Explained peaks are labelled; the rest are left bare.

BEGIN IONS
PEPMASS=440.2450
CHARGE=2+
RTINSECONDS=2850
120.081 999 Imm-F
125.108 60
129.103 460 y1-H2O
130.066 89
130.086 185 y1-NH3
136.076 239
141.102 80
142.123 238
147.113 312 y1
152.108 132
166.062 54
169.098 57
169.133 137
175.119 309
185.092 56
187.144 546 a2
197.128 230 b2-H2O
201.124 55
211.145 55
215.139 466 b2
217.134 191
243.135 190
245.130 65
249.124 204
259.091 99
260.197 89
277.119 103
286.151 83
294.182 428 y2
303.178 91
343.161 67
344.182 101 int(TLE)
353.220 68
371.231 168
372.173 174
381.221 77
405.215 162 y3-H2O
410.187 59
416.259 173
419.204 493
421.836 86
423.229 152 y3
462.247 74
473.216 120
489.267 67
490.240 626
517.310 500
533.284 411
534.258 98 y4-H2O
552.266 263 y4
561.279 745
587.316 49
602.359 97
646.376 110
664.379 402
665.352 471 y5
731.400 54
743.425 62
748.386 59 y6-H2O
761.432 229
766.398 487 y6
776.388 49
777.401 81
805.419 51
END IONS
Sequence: LTLEEFK [0.99]
Calculated monoisotopic mass: 878.4749 Da

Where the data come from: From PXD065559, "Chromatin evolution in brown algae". Digestion: trypsin. Fragmentation was carried out by HCD.